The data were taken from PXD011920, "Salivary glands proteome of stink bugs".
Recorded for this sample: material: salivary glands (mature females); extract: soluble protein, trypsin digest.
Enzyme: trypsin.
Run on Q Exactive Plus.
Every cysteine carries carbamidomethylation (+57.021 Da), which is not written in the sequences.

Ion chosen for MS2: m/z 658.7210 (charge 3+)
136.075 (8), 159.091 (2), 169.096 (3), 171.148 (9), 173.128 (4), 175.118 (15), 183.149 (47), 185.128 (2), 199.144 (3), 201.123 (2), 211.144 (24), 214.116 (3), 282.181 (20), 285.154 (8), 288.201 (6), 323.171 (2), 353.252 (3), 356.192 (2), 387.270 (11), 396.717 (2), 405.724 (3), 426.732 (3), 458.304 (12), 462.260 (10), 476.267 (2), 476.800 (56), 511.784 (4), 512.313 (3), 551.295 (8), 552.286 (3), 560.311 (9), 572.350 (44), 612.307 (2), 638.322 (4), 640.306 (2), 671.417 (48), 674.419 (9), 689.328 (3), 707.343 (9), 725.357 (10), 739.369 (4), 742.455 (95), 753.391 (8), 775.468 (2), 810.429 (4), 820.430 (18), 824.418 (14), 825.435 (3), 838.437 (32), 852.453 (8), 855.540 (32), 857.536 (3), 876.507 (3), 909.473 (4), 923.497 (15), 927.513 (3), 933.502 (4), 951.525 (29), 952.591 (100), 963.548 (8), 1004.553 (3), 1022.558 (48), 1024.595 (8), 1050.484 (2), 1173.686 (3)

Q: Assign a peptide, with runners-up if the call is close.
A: VVSQHSSILAPLAVNAVLR
Chance of being right: 0.99
Also possible: none found

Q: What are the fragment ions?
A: y1 = 175.118, y2 = 288.201, y3 = 387.270, y4 = 458.304, y5 = 572.350, y6 = 671.417, y7 = 742.455, y8 = 855.540, y9 = 952.591, y9++ = 476.800, y10++ = 512.313, b2 = 199.144, b5 = 551.295, b6 = 638.322, b7 = 725.357, b8 = 838.437, b9 = 951.525, b9++ = 476.267, b10 = 1022.558, b10++ = 511.784, b11++ = 560.311, b7-H2O = 707.343, b8-H2O = 820.430, b10-H2O = 1004.553, a2 = 171.148, internal-AP = 169.096, internal-SI-CO = 173.128, internal-PL-CO = 183.149, internal-LA = 185.128, internal-SI = 201.123, internal-PL = 211.144, internal-VN = 214.116, internal-LAP = 282.181, internal-AVN = 285.154, internal-AVNA = 356.192

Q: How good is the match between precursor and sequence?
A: Error in ppm: -0.5 (calculated m/z 658.7213).

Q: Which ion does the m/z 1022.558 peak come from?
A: That's b10 at m/z 1022.558, in other words the first 10 residues (VVSQHSSILA), charge 1+.

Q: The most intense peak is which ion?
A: Assignment for m/z 952.591: y9, i.e. the last 9 residues (PLAVNAVLR), charge 1+.